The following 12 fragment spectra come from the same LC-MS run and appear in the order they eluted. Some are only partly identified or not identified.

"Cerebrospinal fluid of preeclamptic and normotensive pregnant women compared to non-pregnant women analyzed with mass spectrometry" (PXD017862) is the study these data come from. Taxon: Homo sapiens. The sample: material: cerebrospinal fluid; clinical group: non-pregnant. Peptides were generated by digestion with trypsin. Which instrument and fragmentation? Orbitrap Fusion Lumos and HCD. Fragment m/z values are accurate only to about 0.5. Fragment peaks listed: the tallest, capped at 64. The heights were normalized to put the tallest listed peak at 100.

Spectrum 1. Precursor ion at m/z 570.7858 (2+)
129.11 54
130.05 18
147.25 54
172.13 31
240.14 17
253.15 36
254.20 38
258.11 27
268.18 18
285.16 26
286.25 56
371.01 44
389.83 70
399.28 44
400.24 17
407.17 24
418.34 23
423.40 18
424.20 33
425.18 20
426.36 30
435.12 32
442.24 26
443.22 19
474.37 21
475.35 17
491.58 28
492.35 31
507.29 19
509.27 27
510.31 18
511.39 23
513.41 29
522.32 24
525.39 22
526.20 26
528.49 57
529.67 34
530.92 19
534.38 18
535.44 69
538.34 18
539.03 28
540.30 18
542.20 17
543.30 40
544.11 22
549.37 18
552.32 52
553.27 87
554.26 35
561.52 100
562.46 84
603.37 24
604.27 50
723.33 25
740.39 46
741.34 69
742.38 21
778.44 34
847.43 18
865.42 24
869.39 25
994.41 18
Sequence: ASLQ[Deamidated]HGQAAEK, probability 0.50; or ASLQHGQ[Deamidated]AAEK, probability 0.45
What each peak is for the first candidate:
129.11: y1-18
147.25: y1
254.20: b3-18
258.11: y2-18
371.01: y7^2
418.34: y4
435.12: y8^2
535.44: y10^2
538.34: b5
561.52: precursor-18^2
603.37: y6
723.33: b7
740.39: y7
847.43: b9-18
865.42: b9
869.39: y8
994.41: b10

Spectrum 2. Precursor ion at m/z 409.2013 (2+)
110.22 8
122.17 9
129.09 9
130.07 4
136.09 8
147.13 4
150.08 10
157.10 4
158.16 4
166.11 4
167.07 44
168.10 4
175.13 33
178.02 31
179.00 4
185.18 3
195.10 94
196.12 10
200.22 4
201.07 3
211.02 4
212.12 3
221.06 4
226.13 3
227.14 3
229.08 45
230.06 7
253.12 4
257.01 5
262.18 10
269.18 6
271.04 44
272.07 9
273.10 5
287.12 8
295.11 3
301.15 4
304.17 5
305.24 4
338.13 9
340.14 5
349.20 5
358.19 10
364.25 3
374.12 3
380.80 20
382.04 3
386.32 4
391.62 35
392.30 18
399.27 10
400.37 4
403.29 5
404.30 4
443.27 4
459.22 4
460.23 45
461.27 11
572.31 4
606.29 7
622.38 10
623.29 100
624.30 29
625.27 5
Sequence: GHYGVQ[Deamidated]R, probability 0.99
What each peak is:
110.22: imm H
136.09: imm Y
157.10: y1-18
167.07: a2
175.13: y1
195.10: b2
287.12: y2-17
304.17: y2
340.14: b3-18
358.19: b3
380.80: y6^2
403.29: y3
443.27: y4-17
460.23: y4
461.27: y4 13C
606.29: y5-17
623.29: y5
624.30: y5 13C

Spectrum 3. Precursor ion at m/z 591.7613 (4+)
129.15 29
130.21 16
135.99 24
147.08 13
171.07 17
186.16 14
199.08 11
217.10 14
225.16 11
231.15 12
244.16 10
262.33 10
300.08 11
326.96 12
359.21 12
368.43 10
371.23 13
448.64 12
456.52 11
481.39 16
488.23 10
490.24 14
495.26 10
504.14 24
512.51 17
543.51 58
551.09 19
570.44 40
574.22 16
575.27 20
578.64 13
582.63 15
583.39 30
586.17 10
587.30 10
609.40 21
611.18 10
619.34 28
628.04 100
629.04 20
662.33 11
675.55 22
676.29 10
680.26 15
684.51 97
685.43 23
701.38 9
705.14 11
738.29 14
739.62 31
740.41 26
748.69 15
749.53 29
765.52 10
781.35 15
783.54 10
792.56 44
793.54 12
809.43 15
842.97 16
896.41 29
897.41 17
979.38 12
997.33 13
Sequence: GKDSYETSQ[Deamidated]LDDQSAETHSHK, probability 0.90
What each peak is:
135.99: imm Y
147.08: y1
186.16: b2 or y3^2
371.23: y3
551.09: b5
570.44: y10^2
587.30: precursor-18^4
609.40: y5
628.04: y11^2
680.26: b6
684.51: y12^2
738.29: y6
781.35: b7
792.56: y14^2
809.43: y7
842.97: y15^2
896.41: y8
897.41: y8 13C
979.38: b9-18
997.33: b9 or b18^2

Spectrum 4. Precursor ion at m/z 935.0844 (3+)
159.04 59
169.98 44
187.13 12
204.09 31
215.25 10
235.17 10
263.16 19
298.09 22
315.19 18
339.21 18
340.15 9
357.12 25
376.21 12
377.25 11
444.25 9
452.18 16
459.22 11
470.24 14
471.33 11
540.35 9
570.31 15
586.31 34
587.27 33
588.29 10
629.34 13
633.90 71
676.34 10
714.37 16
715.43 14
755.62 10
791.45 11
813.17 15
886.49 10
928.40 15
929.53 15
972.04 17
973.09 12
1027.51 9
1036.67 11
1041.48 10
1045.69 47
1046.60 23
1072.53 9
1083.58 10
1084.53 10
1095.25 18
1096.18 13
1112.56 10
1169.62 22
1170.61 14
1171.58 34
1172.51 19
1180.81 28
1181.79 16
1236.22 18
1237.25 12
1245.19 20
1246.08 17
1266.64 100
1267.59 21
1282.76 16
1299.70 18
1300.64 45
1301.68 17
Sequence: WQQ[Deamidated]GNVFSC[Carbamidomethyl]SVMHEALHNHYTQ[Deamidated]K, probability 0.55; or WQQ[Deamidated]GNVFSC[Carbamidomethyl]SVMHEALHN[Deamidated]HYTQK, probability 0.35; or WQQGN[Deamidated]VFSC[Carbamidomethyl]SVMHEALHNHYTQ[Deamidated]K, probability 0.05
What each peak is for the first candidate:
159.04: imm W
298.09: b2-17
315.19: b2
339.21: y5^2
444.25: b3
540.35: y4
714.37: b6
755.62: y12^2 or b19^3
791.45: y6
928.40: y7 or y15^2
972.04: y16^2
1041.48: y8
1045.69: y17^2
1095.25: y18^2
1112.56: y9
1171.58: y20-18^2
1180.81: y20^2
1245.19: y21^2

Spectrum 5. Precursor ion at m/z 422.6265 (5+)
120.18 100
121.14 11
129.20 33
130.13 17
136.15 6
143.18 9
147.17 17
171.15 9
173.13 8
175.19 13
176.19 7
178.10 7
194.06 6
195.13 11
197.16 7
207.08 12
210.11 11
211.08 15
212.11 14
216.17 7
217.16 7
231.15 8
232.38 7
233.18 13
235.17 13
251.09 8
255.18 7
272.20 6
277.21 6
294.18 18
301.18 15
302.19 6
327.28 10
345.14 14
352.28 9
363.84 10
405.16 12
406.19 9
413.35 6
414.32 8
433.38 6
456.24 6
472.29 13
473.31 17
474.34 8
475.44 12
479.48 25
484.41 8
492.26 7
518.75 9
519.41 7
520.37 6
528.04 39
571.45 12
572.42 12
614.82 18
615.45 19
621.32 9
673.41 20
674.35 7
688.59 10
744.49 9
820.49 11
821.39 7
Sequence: SKEFQ[Deamidated]LFSSPHGKDLLFK, probability 0.95
What each peak is:
120.18: imm F
129.20: y1-18
147.17: y1
173.13: b3^2
216.17: b2
277.21: y2-17
294.18: y2
345.14: b3
479.48: y8^2
492.26: b4
528.04: y9^2
571.45: y10^2
614.82: y11^2
621.32: b5
688.59: y12^2
820.49: y7
821.39: y7 13C

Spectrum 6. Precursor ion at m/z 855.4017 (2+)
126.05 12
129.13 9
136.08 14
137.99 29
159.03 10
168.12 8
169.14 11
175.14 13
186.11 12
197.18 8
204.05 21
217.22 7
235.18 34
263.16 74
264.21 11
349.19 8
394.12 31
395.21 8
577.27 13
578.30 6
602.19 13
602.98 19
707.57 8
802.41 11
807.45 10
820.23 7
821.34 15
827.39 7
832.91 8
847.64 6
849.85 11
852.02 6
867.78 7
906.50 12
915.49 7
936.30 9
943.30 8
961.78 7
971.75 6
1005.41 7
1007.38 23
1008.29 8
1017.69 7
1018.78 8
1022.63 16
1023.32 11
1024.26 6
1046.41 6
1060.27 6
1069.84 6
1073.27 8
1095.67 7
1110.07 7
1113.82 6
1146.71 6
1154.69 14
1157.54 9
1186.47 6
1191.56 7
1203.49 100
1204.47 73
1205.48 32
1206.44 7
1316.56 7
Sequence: YVMLPVADQ[Deamidated]DQ[Deamidated]C[Carbamidomethyl]IR, probability 0.85
What each peak is:
175.14: y1
235.18: a2
263.16: b2
394.12: b3
395.21: b3 13C
577.27: y4
578.30: y4 13C
602.19: y10^2
821.34: y6
936.30: y7
1007.38: y8
1008.29: y8 13C
1186.47: y10-17
1203.49: y10
1204.47: y10 13C
1316.56: y11

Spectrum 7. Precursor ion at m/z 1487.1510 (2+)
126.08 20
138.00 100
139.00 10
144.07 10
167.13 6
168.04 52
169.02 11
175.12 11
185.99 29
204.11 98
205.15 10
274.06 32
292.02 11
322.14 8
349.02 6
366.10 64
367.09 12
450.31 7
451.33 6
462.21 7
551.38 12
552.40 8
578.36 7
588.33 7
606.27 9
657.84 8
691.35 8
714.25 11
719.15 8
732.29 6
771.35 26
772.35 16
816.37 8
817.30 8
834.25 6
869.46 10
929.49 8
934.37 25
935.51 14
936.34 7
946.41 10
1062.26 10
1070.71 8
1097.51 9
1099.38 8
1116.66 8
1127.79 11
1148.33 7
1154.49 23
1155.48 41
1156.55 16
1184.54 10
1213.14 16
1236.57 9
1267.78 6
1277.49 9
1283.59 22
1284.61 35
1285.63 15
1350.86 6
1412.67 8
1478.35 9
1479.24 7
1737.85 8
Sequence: LC[Carbamidomethyl]MGSGLN[Deamidated]LC[Carbamidomethyl]EPN[Deamidated]NKEGYYGYTGAFR, probability 0.55; or LC[Carbamidomethyl]MGSGLN[Deamidated]LC[Carbamidomethyl]EPNN[Deamidated]KEGYYGYTGAFR, probability 0.40
What each peak is for the first candidate:
175.12: y1
274.06: b2
322.14: y2
450.31: y4
462.21: b4
551.38: y5
578.36: a6
588.33: b6-18
606.27: b6
691.35: a7
714.25: y6
719.15: b7
771.35: y7
772.35: y7 13C
816.37: b8-18
834.25: b8
869.46: y15^2
929.49: b9-18
934.37: y8
935.51: y8 13C
1070.71: y18^2
1097.51: y9
1154.49: y10
1184.54: y20^2
1213.14: y21^2
1236.57: b11
1283.59: y11
1478.35: precursor-18^2
1737.85: y15

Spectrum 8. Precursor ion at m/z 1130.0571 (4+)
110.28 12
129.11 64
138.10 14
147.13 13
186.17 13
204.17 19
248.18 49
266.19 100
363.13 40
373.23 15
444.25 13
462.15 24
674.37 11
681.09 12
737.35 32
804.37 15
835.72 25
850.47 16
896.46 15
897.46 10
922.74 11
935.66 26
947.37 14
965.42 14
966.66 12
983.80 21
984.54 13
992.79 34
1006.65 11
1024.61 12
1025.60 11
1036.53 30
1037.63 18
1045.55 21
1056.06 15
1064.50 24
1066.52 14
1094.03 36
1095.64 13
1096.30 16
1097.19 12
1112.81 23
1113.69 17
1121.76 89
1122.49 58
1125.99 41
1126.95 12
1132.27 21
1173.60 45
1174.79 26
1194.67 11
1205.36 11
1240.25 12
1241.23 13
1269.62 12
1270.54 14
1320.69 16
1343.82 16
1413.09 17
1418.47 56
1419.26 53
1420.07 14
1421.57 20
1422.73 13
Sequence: unknown

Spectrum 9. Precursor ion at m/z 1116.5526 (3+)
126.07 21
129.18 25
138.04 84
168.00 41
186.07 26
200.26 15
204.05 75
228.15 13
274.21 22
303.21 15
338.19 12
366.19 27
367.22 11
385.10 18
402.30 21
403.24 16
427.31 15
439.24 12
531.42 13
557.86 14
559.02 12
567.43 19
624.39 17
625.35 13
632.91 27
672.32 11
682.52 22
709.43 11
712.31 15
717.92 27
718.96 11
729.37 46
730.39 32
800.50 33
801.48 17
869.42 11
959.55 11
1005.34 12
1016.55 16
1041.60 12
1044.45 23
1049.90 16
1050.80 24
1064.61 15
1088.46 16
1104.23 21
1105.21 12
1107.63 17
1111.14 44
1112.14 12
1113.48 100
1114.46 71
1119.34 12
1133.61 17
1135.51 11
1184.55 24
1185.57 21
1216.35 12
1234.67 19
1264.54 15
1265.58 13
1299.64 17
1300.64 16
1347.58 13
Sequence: AFNNKGDGPYSLVAVINSAQ[Deamidated]DAPSEAPTEVGVK selected as M+1, probability 0.60; or AFN[Deamidated]NKGDGPYSLVAVINSAQDAPSEAPTEVGVK selected as M+1, probability 0.25
What each peak is for the first candidate:
228.15: y2-18
303.21: y3
402.30: y4
531.42: y5
632.91: b12^2
682.52: b13^2
712.31: y7-17
717.92: b14^2
729.37: y7
800.50: y8
801.48: y8 13C
1016.55: y10
1064.61: b10
1113.48: y11
1114.46: y11 13C
1184.55: y12
1185.57: y12 13C
1264.54: b12
1265.58: b12 13C
1299.64: y13

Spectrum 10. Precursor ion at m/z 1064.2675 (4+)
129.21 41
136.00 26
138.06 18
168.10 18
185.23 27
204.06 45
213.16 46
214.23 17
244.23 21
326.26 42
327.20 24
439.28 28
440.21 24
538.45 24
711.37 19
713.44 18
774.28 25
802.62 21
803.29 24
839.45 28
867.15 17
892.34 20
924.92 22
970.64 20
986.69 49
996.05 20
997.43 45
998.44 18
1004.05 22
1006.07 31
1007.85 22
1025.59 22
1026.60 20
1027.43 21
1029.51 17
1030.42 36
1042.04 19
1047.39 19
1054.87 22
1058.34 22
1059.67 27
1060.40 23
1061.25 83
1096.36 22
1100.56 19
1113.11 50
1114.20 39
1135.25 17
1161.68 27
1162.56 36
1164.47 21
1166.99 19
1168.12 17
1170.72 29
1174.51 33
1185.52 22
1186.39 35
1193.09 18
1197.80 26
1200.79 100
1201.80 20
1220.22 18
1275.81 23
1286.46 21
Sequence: VIILVNTPTQYSIMIQN[Deamidated]VDVYDEGPYTC[Carbamidomethyl]SVQTDNHPK selected as M+1, probability 0.80; or VIILVNTPTQ[Deamidated]YSIMIQNVDVYDEGPYTC[Carbamidomethyl]SVQTDNHPK selected as M+1, probability 0.10
What each peak is for the first candidate:
129.21: y1-18
136.00: imm Y
185.23: a2
213.16: b2
244.23: y2
326.26: b3
439.28: b4
538.45: b5
711.37: y6
802.62: y14^2
839.45: y7
867.15: y15^2
1006.07: y17^2 or b18-18^2
1025.59: y9
1059.67: precursor-18^4
1113.11: y19^2
1135.25: y29^3
1162.56: y20^2
1185.52: y10
1220.22: y21^2
1286.46: y11

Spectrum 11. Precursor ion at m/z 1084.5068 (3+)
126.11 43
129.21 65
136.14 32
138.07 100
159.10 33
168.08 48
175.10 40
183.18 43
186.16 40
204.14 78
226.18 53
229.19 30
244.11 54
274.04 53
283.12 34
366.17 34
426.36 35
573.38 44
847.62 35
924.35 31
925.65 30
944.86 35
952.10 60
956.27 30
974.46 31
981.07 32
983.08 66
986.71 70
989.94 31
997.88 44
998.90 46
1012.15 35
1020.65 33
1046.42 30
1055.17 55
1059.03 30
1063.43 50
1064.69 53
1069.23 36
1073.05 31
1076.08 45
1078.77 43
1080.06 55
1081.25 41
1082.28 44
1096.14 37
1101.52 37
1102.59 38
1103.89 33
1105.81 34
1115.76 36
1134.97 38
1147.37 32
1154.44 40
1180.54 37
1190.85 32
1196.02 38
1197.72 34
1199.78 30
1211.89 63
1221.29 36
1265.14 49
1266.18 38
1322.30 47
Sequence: GVSVGPILSSSASDIFC[Carbamidomethyl]DNEN[Deamidated]GPNFLFHNR, probability 0.65; or GVSVGPILSSSASDIFC[Carbamidomethyl]DNENGPN[Deamidated]FLFHNR, probability 0.10; or GVSVGPILSSSASDIFC[Carbamidomethyl]DN[Deamidated]ENGPNFLFHNR, probability 0.10
What each peak is for the first candidate:
129.21: a2
175.10: y1
244.11: b3
426.36: y3
573.38: y4
997.88: y16^2
1076.08: b21^2
1078.77: precursor-18^3
1101.52: y9
1134.97: y19^2
1265.14: y22^2

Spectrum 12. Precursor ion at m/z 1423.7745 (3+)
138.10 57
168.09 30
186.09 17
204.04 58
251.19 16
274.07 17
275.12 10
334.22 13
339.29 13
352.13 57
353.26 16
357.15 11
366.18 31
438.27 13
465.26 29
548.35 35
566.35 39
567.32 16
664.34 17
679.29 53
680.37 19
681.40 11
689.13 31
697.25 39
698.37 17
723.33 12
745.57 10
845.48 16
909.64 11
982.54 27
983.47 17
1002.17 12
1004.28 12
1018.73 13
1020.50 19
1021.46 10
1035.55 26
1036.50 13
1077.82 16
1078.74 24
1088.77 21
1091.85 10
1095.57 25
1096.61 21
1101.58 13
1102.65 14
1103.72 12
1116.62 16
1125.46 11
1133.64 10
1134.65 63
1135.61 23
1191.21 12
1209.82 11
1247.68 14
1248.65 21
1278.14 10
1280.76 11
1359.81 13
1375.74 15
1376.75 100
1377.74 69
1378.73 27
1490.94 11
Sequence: TIHLTMPQLVLQGSYDLQDLLAQAELPAILHTELNLQK selected as M+1, probability 0.85
What each peak is:
138.10: y2^2
275.12: y2
334.22: b3-18
352.13: b3
353.26: b3 13C
465.26: b4
548.35: y9^2 or b5-18
566.35: b5
567.32: b5 13C
679.29: b6-18
680.37: b6-18 13C
689.13: y12^2
697.25: b6
698.37: b6 13C
745.57: y13^2
845.48: y7
909.64: y16^2
982.54: y8
983.47: y8 13C
1020.50: b18^2
1035.55: b9
1036.50: b9 13C
1077.82: b19^2
1095.57: y9
1096.61: y9 13C
1116.62: b10-18
1134.65: b10
1135.61: b10 13C
1247.68: b11
1359.81: y12-17
1375.74: b12
1376.75: y12
1377.74: y12 13C